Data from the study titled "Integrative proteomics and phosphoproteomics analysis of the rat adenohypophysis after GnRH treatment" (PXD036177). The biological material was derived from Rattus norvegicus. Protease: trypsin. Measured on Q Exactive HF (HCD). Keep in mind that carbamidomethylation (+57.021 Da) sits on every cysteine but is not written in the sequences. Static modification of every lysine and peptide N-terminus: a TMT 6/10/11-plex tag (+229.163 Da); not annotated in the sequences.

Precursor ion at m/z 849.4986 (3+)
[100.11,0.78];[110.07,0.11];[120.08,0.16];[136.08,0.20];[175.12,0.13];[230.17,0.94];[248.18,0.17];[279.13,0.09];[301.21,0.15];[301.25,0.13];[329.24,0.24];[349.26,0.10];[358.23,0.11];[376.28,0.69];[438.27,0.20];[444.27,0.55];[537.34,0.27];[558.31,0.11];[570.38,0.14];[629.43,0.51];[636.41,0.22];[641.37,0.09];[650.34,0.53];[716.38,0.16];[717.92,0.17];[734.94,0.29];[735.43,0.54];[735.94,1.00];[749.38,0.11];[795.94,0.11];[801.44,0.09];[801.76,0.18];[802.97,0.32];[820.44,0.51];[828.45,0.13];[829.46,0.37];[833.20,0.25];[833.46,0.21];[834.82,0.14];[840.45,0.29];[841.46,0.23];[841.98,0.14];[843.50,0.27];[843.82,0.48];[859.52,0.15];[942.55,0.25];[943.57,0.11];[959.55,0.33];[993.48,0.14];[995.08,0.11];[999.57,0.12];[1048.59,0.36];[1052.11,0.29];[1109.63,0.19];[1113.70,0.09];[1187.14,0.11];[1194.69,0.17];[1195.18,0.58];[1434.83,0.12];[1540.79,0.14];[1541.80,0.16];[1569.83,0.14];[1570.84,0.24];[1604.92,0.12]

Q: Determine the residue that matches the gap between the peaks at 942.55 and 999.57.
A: With a residue mass of 57.02, glycine (G) matches the gap of 57.02.

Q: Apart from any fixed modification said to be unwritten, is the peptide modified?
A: Reportable modification: yes; deamidation on N2.

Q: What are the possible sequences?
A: VN(+0.98)NASLIGLGYTQSLRPGVK
Estimated probability: 98%

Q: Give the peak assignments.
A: 136.08 imm Y; 230.17 intact tag; 301.25 a1; 329.24 b1; 376.28 y1; 444.27 b2; 558.31 b3; 629.43 y4; 716.38 b5; 717.92 y11²⁺; 802.97 y13²⁺; 829.46 b6; 843.50 precursor-H2O³⁺; 843.82 precursor-NH3³⁺; 859.52 y14²⁺; 942.55 b7; 959.55 b16²⁺; 995.08 y17²⁺; 999.57 b8; 1052.11 y18²⁺; 1109.63 y19²⁺; 1113.70 y8; 1434.83 y11; 1604.92 y13

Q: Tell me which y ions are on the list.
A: y1, y4, y8, y11, y13, y14, y17, y18 and y19.

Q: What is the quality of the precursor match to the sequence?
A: The computed m/z is 849.4951; the error is therefore +4.2 ppm.